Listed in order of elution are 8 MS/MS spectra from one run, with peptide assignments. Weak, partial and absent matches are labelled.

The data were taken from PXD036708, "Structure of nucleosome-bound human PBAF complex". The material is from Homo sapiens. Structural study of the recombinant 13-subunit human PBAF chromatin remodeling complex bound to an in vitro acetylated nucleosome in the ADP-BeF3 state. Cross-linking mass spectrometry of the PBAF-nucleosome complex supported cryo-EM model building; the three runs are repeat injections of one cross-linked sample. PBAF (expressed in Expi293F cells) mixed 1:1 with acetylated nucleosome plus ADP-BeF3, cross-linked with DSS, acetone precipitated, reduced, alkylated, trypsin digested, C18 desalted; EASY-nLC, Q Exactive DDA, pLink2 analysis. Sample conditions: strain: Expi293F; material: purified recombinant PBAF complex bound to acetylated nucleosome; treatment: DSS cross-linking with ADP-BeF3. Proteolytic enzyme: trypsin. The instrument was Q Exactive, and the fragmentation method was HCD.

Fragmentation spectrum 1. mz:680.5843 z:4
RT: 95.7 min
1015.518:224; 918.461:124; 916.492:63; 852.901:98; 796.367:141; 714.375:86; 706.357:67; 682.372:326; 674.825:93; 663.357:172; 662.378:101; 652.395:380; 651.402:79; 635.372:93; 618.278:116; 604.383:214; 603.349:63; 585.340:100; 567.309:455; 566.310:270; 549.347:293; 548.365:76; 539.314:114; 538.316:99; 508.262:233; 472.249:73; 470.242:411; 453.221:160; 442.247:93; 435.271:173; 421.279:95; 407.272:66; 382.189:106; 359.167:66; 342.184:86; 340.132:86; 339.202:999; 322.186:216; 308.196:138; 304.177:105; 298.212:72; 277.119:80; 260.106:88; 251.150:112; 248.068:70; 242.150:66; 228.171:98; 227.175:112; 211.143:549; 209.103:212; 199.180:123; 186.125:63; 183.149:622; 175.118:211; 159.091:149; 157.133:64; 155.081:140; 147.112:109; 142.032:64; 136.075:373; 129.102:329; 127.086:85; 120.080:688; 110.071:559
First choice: GKEDGKDSEFAAIENLPGFELLSD[Dehydrated]R
Confidence in the match: 0.20
Lower-ranked matches: GKEDGKDSEFAAIENLPGFELLS[Dehydrated]DR (0.15)
The doubt is over which residue is modified.
Precursor neutral mass: 2718.308 Da
Matched peaks under the best match:
m/z 120.080: F immonium
m/z 175.118: y1
m/z 186.125: b2
m/z 359.167: y3
m/z 472.249: y4
m/z 508.262: y9++
m/z 585.340: y5
m/z 618.278: b12++
m/z 674.825: b13++
m/z 714.375: y6
m/z 796.367: b15++
m/z 852.901: b16++
m/z 918.461: y8
m/z 1015.518: y9

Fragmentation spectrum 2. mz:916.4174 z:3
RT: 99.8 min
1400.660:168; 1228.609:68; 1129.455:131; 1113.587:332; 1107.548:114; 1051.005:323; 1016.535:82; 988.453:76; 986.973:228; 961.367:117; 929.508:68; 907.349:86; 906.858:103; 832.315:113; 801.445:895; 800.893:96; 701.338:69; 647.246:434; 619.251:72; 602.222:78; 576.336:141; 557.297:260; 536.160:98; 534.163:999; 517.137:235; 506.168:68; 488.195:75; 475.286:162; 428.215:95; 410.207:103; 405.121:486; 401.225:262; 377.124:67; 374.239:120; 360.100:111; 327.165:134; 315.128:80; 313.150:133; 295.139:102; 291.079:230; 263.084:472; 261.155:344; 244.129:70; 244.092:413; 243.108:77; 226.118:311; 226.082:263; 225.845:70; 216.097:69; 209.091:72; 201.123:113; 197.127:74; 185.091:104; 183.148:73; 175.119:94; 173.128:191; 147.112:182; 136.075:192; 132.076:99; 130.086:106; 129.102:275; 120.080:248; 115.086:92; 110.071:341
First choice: C[Pyro-carbamidomethyl]FNEIQGESVSLGDDPSQPQTTINK
Confidence in the match: 0.75
Precursor neutral mass: 2746.230 Da
Matched peaks:
m/z 120.080: F immonium
m/z 129.102: y1-H2O
m/z 130.086: y1-NH3
m/z 147.112: y1
m/z 173.128: SL-CO internal
m/z 185.091: PS internal
m/z 201.123: SL internal
m/z 216.097: SQ internal
m/z 226.082: NE-H2O internal
m/z 226.118: QP internal
m/z 244.092: NE internal
m/z 244.129: y2-NH3
m/z 261.155: y2
m/z 263.084: a2
m/z 291.079: b2
m/z 295.139: PSQ-H2O internal
m/z 313.150: PSQ internal
m/z 315.128: QGE internal
m/z 327.165: PQT internal
m/z 374.239: y3
m/z 377.124: a3
m/z 401.225: y7++
m/z 405.121: b3
m/z 428.215: EIQG internal
m/z 475.286: y4
m/z 506.168: a4
m/z 517.137: b4-NH3
m/z 534.163: b4
m/z 557.297: y10++
m/z 576.336: y5
m/z 619.251: a5
m/z 647.246: b5
m/z 800.893: y15++
m/z 801.445: y7
m/z 929.508: y8
m/z 961.367: b8
m/z 986.973: y19++
m/z 1016.535: y9
m/z 1051.005: y20++
m/z 1107.548: y21++
m/z 1113.587: y10
m/z 1129.455: b10-H2O
m/z 1228.609: y11
m/z 1400.660: y13

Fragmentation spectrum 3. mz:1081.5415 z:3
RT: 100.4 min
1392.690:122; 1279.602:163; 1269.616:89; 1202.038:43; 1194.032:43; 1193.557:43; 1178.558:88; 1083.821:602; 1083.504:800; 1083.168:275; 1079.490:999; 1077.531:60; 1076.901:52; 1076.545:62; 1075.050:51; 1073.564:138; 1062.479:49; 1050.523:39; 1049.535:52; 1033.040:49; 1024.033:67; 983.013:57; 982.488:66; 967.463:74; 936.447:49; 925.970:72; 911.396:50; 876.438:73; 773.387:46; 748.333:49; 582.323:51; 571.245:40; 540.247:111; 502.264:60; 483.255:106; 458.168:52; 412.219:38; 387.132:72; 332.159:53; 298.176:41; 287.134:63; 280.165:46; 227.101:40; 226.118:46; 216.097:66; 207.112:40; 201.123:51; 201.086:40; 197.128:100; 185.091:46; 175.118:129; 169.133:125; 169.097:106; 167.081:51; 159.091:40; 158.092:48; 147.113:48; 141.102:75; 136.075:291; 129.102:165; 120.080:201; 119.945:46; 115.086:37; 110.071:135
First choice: MKEIAEAYLGYPVTNAVITVPAYFND[Dehydrated]SQR
Confidence in the match: 0.20
Lower-ranked matches: MKEIAEAYLGYPVTNAVITVPAYFNDS[Dehydrated]QR (0.15)
The doubt is over which residue is modified.
Precursor neutral mass: 3241.603 Da
Matched peaks under the best match:
m/z 120.080: F immonium
m/z 136.075: Y immonium
m/z 141.102: PA-CO internal
m/z 158.092: y1-NH3
m/z 169.097: PA internal
m/z 169.133: PV-CO internal
m/z 175.118: y1
m/z 197.128: PV internal
m/z 201.086: AE internal
m/z 201.123: VT internal
m/z 216.097: TN internal
m/z 280.165: PVT-H2O internal
m/z 287.134: TNA internal
m/z 298.176: PVT internal
m/z 332.159: PAY internal
m/z 412.219: PVTN internal
m/z 483.255: PVTNA internal
m/z 502.264: b4
m/z 540.247: y9++
m/z 582.323: PVTNAV internal
m/z 748.333: y6
m/z 773.387: b7
m/z 876.438: b16++
m/z 911.396: y7
m/z 925.970: b17++
m/z 936.447: b8
m/z 1024.033: b19-H2O++
m/z 1033.040: b19++
m/z 1049.535: b9
m/z 1073.564: b20-H2O++
m/z 1079.490: y9
m/z 1178.558: y10
m/z 1269.616: b11
m/z 1279.602: y11
m/z 1392.690: y12

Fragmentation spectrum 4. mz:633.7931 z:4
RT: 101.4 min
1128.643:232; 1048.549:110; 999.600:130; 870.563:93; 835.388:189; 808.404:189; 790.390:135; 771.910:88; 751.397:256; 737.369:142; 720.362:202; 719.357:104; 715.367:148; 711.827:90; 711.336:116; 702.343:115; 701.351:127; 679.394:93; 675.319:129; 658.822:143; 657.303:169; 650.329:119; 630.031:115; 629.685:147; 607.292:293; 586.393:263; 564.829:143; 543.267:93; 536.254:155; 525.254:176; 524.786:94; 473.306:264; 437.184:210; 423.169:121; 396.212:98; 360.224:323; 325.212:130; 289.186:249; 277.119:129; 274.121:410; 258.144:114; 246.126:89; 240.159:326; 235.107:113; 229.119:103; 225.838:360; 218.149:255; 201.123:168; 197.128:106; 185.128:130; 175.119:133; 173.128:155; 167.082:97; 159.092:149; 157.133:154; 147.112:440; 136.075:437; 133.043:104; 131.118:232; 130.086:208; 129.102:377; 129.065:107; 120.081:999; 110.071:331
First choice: no confident match
Precursor neutral mass: 2531.143 Da

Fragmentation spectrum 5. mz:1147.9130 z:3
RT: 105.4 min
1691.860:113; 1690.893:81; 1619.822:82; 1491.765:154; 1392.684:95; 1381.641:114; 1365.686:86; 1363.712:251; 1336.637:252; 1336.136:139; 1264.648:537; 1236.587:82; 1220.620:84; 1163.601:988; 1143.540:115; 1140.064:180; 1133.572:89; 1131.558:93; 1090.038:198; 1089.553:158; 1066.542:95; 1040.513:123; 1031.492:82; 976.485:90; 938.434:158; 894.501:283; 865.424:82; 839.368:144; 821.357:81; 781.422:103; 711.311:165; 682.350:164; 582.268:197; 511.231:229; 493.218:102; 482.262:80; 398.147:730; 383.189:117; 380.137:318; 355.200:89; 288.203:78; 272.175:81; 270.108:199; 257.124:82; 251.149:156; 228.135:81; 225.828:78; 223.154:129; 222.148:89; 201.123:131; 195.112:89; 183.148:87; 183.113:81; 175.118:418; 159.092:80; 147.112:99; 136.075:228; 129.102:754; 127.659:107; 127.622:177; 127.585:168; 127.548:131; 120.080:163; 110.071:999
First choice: EMHLAEQVTN[Deamidated]NLKELAQQVTPGDIVSTYGVR
Confidence in the match: 0.50
Lower-ranked matches: EMHLAEQVTNN[Deamidated]LKELAQQVTPGDIVSTYGVR (0.45)
The doubt is over which residue is modified.
Source protein: Bromodomain-containing protein 7 (BRD7, Q9NPI1)
Precursor neutral mass: 3440.717 Da
Matched peaks under the best match:
m/z 110.071: H immonium
m/z 136.075: Y immonium
m/z 175.118: y1
m/z 183.113: VT-H2O internal
m/z 201.123: VT internal
m/z 223.154: HL-CO internal
m/z 228.135: QV internal
m/z 251.149: HL internal
m/z 257.124: QQ internal
m/z 270.108: PGD internal
m/z 380.137: b3-H2O
m/z 383.189: PGDI internal
m/z 398.147: b3
m/z 482.262: PGDIV internal
m/z 493.218: b4-H2O
m/z 511.231: b4
m/z 582.268: b5
m/z 682.350: y6
m/z 711.311: b6
m/z 781.422: y7
m/z 821.357: b7-H2O
m/z 839.368: b7
m/z 894.501: y8
m/z 938.434: b8
m/z 1031.492: b18-NH3++
m/z 1066.542: y10
m/z 1089.553: b19++
m/z 1131.558: b20-NH3++
m/z 1140.064: b20++
m/z 1163.601: y11
m/z 1264.648: y12
m/z 1363.712: y13
m/z 1381.641: b12
m/z 1491.765: y14
m/z 1619.822: y15

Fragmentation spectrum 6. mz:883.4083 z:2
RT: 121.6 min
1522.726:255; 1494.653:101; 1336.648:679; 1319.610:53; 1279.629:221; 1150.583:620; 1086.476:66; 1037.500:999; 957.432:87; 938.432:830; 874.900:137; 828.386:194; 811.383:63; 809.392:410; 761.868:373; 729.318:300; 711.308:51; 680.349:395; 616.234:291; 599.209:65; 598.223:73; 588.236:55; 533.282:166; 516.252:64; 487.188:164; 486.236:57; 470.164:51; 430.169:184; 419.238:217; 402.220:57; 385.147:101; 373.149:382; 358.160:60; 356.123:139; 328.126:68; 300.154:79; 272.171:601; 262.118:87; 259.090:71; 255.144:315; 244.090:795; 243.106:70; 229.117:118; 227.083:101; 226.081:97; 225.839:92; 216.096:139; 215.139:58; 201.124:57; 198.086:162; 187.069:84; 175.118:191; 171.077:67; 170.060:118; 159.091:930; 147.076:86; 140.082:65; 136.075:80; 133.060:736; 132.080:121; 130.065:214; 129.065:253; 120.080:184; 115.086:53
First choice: N[Deamidated]QWGEIVEEFNFPR
Confidence in the match: 0.85
Lower-ranked matches: NQ[Deamidated]WGEIVEEFNFPR (0.10)
The doubt is over which residue is modified.
Elemental formula: C81H112N20O25
Calculated monoisotopic mass: 1764.8107 Da
Explained intensity: 80%
Source protein: AT-rich interactive domain-containing protein 2 (ARID2, Q68CP9)
Precursor neutral mass: 1764.802 Da
Matched peaks under the best match:
m/z 120.080: F immonium
m/z 159.091: W immonium
m/z 175.118: y1
m/z 187.069: GE internal
m/z 201.124: VE-CO internal
m/z 216.096: a2
m/z 226.081: b2-H2O
m/z 229.117: VE internal
m/z 244.090: b2
m/z 255.144: y2-NH3
m/z 259.090: EE internal
m/z 262.118: FN internal
m/z 272.171: y2
m/z 300.154: GEI internal
m/z 358.160: VEE internal
m/z 373.149: WGE internal
m/z 419.238: y3
m/z 430.169: b3
m/z 470.164: b4-NH3
m/z 486.236: WGEI internal
m/z 487.188: b4
m/z 516.252: y4-NH3
m/z 533.282: y4
m/z 588.236: a5
m/z 598.223: b5-H2O
m/z 599.209: b5-NH3
m/z 616.234: b5
m/z 680.349: y5
m/z 711.308: b6-H2O
m/z 729.318: b6
m/z 761.868: y12++
m/z 809.392: y6
m/z 828.386: b7
m/z 874.900: parent-NH3++
m/z 938.432: y7
m/z 957.432: b8
m/z 1037.500: y8
m/z 1086.476: b9
m/z 1150.583: y9
m/z 1279.629: y10
m/z 1336.648: y11
m/z 1494.653: b12
m/z 1522.726: y12

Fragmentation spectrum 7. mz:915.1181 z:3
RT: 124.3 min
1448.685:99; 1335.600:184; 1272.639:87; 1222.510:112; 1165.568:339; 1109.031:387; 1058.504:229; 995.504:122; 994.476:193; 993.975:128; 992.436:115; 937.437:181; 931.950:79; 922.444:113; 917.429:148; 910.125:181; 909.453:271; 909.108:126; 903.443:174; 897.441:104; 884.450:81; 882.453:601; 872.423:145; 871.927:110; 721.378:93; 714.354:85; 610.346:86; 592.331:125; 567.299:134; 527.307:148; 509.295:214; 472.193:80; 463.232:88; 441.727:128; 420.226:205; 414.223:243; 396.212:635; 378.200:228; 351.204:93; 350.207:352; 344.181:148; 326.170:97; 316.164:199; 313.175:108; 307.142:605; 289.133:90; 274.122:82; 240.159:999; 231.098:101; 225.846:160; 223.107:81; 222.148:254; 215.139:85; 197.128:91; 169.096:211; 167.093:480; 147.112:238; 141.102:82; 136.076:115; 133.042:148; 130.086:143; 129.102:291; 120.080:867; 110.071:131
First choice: REKLTELMFEH[Carbamidomethyl]YNIPAFFLC[Carbamidomethyl]K
Confidence in the match: 0.20
Lower-ranked matches: REKLTELMFE[Carbamidomethyl]HYNIPAFFLC[Carbamidomethyl]K (0.10); REKLTELM[Carbamidomethyl]FEHYNIPAFFLC[Carbamidomethyl]K (0.10)
The doubt is over which residue is modified.
Precursor neutral mass: 2742.332 Da
Matched peaks under the best match:
m/z 110.071: H immonium
m/z 120.080: F immonium
m/z 129.102: y1-H2O
m/z 130.086: y1-NH3
m/z 133.042: C(cam) immonium
m/z 136.076: Y immonium
m/z 141.102: PA-CO internal
m/z 147.112: y1
m/z 169.096: PA internal
m/z 197.128: LT-H2O internal
m/z 215.139: LT internal
m/z 231.098: TE internal
m/z 274.122: LC[Carbamidomethyl] internal
m/z 289.133: y2-H2O
m/z 307.142: y2
m/z 316.164: PAF internal
m/z 326.170: LTE-H2O internal
m/z 344.181: LTE internal
m/z 420.226: y3
m/z 441.727: y7++
m/z 463.232: PAFF internal
m/z 472.193: H[Carbamidomethyl]YN internal
m/z 567.299: y4
m/z 714.354: y5
m/z 871.927: y13++
m/z 872.423: y13++ isotope
m/z 882.453: y7
m/z 909.453: parent-NH3+++
m/z 937.437: y14++
m/z 993.975: y15++
m/z 994.476: y15++ isotope
m/z 1058.504: y16++
m/z 1109.031: y17++
m/z 1165.568: y18++
m/z 1272.639: y10

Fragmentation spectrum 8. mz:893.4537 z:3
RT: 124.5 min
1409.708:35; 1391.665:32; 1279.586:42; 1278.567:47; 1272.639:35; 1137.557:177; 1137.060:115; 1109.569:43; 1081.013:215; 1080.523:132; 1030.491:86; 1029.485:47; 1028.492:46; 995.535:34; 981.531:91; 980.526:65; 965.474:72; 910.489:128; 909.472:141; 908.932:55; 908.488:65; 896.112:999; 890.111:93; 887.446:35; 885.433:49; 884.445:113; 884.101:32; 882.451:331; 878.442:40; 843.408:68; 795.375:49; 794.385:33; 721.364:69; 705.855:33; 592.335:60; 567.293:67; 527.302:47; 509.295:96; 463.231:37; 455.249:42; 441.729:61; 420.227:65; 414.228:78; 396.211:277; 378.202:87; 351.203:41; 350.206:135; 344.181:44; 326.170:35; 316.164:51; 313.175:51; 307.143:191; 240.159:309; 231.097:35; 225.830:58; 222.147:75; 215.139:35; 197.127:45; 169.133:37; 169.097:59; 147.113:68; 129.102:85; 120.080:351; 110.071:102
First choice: REKLTELMFEQYNIPAFFLC[Carbamidomethyl]K with an M+1 precursor
Confidence in the match: 0.90
Elemental formula: C124H189N29O33S2
Calculated monoisotopic mass: 2676.3444 Da
Explained intensity: 24%
Source protein: Actin-like protein 6B (ACTL6B, O94805)
Precursor neutral mass: 2677.339 Da (M+1 peak)
Matched peaks:
m/z 120.080: F immonium
m/z 129.102: y1-H2O
m/z 147.113: y1
m/z 307.143: y2
m/z 316.164: PAF internal
m/z 326.170: LTE-H2O internal
m/z 344.181: LTE internal
m/z 420.227: y3
m/z 441.729: y7++
m/z 463.231: PAFF internal
m/z 567.293: y4
m/z 882.451: y7
m/z 887.446: parent-NH3+++
m/z 995.535: y8
m/z 1109.569: y9
m/z 1272.639: y10